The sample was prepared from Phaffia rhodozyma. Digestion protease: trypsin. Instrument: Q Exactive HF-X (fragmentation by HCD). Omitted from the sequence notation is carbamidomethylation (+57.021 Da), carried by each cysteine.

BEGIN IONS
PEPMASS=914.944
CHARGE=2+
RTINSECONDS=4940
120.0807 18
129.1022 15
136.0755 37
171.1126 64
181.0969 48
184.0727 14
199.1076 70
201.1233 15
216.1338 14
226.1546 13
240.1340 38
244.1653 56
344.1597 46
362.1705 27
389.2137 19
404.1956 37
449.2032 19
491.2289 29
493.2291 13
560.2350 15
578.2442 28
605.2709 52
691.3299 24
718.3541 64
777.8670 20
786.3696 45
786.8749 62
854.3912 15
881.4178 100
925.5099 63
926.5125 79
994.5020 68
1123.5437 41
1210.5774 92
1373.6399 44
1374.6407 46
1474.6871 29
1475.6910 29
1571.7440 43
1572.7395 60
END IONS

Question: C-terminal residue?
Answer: Lysine, i.e. K.

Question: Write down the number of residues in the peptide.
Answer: 16 residues.

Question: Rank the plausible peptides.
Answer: GSIPTYSELYLNSCPK, probability 0.99

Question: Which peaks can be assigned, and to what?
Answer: y1-H2O at 129.1022; imm(Y) at 136.0755; PT-CO internal at 171.1126; PT-H2O internal at 181.0969; PT internal at 199.1076; SI internal at 201.1233; y2-H2O at 226.1546; b3-H2O at 240.1340; y2 at 244.1653; PTY-H2O internal at 344.1597; PTY internal at 362.1705; y3 at 404.1956; PTYS internal at 449.2032; y4 at 491.2289; YSEL internal at 493.2291; PTYSE internal at 578.2442; y5 at 605.2709; PTYSEL internal at 691.3299; y6 at 718.3541; y13-NH3(2+) at 777.8670; y13(2+) at 786.3696; y13(2+) isotope at 786.8749; y7 at 881.4178; y8 at 994.5020; y9 at 1123.5437; y10 at 1210.5774; y11 at 1373.6399; y11 isotope at 1374.6407; y12 at 1474.6871; y12 isotope at 1475.6910; y13 at 1571.7440; y13 isotope at 1572.7395

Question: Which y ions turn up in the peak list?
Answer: y2, y3, y4, y5, y6, y7, y8, y9, y10, y11, y12 and y13.

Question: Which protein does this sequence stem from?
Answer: Eukaryotic translation initiation factor 3 subunit L (A0A0F7SF84), residues 371 to 386.